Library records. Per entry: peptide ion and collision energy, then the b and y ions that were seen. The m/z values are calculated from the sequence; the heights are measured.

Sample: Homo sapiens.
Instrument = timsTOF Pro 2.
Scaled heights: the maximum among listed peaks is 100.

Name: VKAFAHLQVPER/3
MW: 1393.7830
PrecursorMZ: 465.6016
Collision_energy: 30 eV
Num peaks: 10
401.214 54 y3
439.746 57 y7²⁺
500.283 94 y4
584.317 29 y10²⁺
628.341 100 y5
654.372 87 b6
741.425 90 y6
878.484 29 y7
949.521 33 y8
1096.590 61 y9

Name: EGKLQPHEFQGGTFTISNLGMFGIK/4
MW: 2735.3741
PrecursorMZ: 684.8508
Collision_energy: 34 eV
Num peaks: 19
317.218 65 y3
428.250 27 b4
464.287 50 y4
556.309 75 b5
595.327 26 y5
597.799 37 b10²⁺
652.349 44 y6
653.362 18 b6
654.820 100 b12²⁺
664.358 24 y12²⁺
705.344 39 b13²⁺
765.433 38 y7
790.421 13 b7
829.402 45 b15²⁺
966.508 21 y9
986.482 27 b18²⁺
1042.517 48 y19²⁺
1079.592 10 y10
1251.612 25 b11

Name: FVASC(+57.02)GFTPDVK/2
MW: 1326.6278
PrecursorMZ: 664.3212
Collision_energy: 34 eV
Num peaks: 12
246.181 12 y2
247.144 60 b2
318.181 41 b3
405.213 29 b4
458.261 100 y4
559.309 10 y5
763.398 35 y7
769.334 41 b7
870.381 20 b8
923.429 30 y8
1010.461 40 y9
1081.498 61 y10